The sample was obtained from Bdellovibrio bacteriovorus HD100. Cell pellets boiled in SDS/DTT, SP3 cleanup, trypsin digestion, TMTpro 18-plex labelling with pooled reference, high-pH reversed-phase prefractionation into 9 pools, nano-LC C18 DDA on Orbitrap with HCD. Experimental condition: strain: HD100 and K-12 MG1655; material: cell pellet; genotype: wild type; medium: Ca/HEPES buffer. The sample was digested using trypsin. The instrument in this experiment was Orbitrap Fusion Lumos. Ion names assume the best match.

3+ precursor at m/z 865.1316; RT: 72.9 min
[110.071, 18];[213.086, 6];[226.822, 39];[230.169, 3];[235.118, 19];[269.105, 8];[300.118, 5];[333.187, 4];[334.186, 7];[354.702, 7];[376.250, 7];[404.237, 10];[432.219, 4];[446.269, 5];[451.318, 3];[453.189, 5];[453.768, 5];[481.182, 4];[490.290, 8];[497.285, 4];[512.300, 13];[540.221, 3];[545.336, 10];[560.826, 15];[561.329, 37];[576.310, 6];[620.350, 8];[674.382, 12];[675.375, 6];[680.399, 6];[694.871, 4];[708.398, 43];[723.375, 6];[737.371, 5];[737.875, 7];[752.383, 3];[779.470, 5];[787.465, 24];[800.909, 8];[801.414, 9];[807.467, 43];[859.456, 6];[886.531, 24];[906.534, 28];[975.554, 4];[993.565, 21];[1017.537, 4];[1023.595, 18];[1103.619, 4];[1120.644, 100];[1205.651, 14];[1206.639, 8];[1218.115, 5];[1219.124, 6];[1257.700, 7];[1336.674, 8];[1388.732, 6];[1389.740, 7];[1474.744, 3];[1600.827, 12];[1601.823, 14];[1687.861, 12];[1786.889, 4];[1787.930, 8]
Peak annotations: 333.187: y(3) +GTR, 446.269: y(4) +I, 545.336: y(5) +V, 674.382: y(6) +E, 787.465: y(7) +I, 886.531: y(8) +V, 1023.595: y(9) +H, 512.300: y(9)(2+), 1120.644: y(10) +P, 560.826: y(10)(2+), 1257.700: y(11) +H, 1388.732: y(12) +M, 694.871: y(12)(2+), 752.383: y(13)(2+) +D, 1600.827: y(14) +P, 800.909: y(14)(2+), 1687.861: y(15) +S, 376.250: b(1) +[TMTpro]-A, 490.290: b(2) +N, 561.329: b(3) +A, 708.398: b(4) +F, 807.467: b(5) +V, 906.534: b(6) +V, 993.565: b(7) +S, 1205.651: b(9) +PD, 1336.674: b(10) +M, 737.371: b(11)(2+) +H, 1103.619: y(10)-NH3, 620.350: y(11)-H2O(2+), 975.554: b(7)-H2O, 680.399: a(4), 779.470: a(5), 859.456: precursor-NH3(3+), 213.086: internal-PD, 235.118: internal-HP, 269.105: internal-MH, 300.118: internal-SPD, 334.186: internal-PHV, 432.219: internal-NAFV, 481.182: internal-PDMH, 576.310: internal-PHVIE, 675.375: internal-PHVIEV, 110.071: immonium H, 737.875: b(11)(2+) 13C, 801.414: y(14)(2+) 13C, 1389.740: y(12) 13C, 1601.823: y(14) 13C
Peptide: [TMTpro]-ANAFVVSPDMHPHVIEVIGTR
Match confidence: near certain, 99%
PTMs: a TMTpro tag on the N-terminus
Chemical formula: C110[13C]7H186N30[15N]2O32S
Error: -3.0 ppm
Matched intensity: 84%
Bonds covered: 18 of 20
Protein's organism: Bdellovibrio bacteriovorus
Observed mass: 2592.373 Da
Residues whose order the peaks leave open: G19-R21